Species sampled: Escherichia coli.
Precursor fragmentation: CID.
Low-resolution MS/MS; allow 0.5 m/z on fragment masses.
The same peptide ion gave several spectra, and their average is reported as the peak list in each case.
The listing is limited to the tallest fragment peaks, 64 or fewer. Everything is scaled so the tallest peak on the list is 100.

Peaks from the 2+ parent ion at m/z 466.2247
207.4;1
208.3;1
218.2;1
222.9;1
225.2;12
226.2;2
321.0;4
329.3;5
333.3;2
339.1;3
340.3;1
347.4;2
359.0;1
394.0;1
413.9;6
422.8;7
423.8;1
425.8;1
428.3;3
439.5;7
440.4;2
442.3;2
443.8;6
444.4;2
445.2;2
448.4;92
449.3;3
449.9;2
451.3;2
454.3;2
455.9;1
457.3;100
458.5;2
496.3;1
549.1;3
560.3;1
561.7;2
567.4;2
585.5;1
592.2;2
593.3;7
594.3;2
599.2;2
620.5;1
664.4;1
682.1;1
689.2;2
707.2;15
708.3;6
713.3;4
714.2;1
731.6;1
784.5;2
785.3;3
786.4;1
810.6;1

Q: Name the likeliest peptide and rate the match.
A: SHNPYWK
Estimated confidence: very high, 99%
Other candidates: none close

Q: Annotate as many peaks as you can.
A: 225.2 -> b2, 321.0 -> b3-H2O, 333.3 -> y2, 339.1 -> b3, 422.8 -> y6++, 457.3 -> parent-H2O++, 593.3 -> y4, 594.3 -> y4 iso1, 707.2 -> y5, 708.3 -> y5 iso1, 785.3 -> b6, 786.4 -> b6 iso1

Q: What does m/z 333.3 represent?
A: For m/z 333.3, the assignment is y2: the last 2 residues (WK), charge 1+.